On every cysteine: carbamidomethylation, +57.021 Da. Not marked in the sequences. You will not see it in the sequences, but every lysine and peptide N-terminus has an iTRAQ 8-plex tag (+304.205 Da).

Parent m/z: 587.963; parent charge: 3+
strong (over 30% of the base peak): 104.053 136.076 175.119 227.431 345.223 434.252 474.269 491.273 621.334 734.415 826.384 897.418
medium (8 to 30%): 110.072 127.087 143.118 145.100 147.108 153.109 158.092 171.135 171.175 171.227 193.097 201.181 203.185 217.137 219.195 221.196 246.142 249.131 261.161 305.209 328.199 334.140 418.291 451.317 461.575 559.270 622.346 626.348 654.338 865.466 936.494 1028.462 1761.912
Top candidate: EGYGDAMLFEGLR - near certain
PTMs: only the fixed ones; Matched intensity: 73%; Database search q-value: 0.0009; Order not fixed by the main ion series: G4-D5, G11-L12
Fragment matches: {"y1": 175.119, "y3": 345.223, "y4": 474.269, "y5": 621.334, "y6": 734.415, "y7": 865.466, "y8": 936.494, "b1": 434.252, "b2": 491.273, "b3": 654.338, "b5": 826.384, "b6": 897.418, "b7": 1028.462, "y1-NH3": 158.092, "y3-NH3": 328.199, "a3": 626.348, "int(FEG)": 334.140, "imm(M)": 104.053, "imm(Y)": 136.076, "tag ion": 305.209}

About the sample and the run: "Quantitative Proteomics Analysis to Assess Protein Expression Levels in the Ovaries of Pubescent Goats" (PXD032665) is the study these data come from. This sample is of Capra hircus origin. Peptides were produced with trypsin as the protease. Measured on Q Exactive HF.